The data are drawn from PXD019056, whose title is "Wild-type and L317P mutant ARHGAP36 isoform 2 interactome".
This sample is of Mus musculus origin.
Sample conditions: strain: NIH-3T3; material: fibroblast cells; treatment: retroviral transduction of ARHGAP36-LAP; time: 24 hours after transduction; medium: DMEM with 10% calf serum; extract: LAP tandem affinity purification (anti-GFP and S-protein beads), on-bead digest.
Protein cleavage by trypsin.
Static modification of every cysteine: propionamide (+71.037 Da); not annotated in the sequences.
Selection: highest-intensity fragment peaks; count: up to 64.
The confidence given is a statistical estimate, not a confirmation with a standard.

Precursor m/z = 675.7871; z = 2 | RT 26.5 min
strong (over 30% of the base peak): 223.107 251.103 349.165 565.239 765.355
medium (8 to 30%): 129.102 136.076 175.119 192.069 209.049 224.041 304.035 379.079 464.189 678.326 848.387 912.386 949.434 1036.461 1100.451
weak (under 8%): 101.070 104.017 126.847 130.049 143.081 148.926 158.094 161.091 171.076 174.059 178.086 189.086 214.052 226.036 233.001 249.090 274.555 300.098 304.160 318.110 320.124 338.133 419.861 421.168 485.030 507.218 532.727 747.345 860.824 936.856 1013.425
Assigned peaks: Imm-Y at 136.076; y1-NH3+ at 158.094; int. ST-CO at 161.091; int. ST-H2O at 171.076; y1+ at 175.119; int. ST at 189.086; a2+ at 223.107; int. TM[Oxidation] at 249.090; b2+ at 251.103; b3-H2O+ at 320.124; b3+ at 338.133; y2+ at 349.165; b4-H2O+ at 421.168; y3+ at 464.189; y8++ at 507.218; y4+ at 565.239; y5+ at 678.326; y6-H2O+ at 747.345; y6+ at 765.355; y7-CH4SO+ at 848.387; y7+ at 912.386; y8-CH4SO+ at 949.434; y8+ at 1013.425; y9+ at 1100.451
Candidate peptides:
#1 SYSTM[Oxidation]SITDCR (confidence 99%)
Modified residues: oxidation on M5; Bond coverage: 9 of 10; Protein match: Ribonuclease pancreatic (RNASE1, P61823); Species: Bos taurus; Specificity: one end was not made by the enzyme; Residues the ladder does not order: S1-Y2